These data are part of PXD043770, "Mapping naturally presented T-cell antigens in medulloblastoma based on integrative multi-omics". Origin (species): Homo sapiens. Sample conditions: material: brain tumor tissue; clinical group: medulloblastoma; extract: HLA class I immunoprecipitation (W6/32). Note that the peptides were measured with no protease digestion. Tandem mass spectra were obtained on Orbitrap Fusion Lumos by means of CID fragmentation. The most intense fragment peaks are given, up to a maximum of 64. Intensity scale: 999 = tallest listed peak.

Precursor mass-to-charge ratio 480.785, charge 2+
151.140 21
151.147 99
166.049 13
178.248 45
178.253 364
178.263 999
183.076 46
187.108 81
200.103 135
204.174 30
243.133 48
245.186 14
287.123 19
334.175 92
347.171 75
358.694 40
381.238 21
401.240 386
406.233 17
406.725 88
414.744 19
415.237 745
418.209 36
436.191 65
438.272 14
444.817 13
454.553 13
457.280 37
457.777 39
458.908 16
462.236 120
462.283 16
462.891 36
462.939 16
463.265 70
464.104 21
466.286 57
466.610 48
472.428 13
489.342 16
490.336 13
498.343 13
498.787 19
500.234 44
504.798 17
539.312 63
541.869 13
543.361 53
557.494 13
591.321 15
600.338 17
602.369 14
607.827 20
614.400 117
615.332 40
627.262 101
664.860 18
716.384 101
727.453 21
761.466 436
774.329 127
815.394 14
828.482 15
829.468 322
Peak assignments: b2-NH3 183.08; b2 200.10; y2 245.19; b3 347.17; b7²⁺ 358.69; y7²⁺ 381.24; b8-H2O²⁺ 406.23; b8-NH3²⁺ 406.73; b8²⁺ 415.24; b4 418.21; y5 543.36; y6 614.40; b7 716.38; y7 761.47; b8 829.47
Likeliest peptide: AQFAARAII (99%)
Modified residues: none
Molecular formula: C44H73N13O11
Theoretical neutral mass: 959.5553 Da
Explained intensity: 40%
Bond coverage: 5 of 8
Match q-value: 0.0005
Organism: Homo sapiens
Residues the ladder does not order: A1-Q2, A5-A7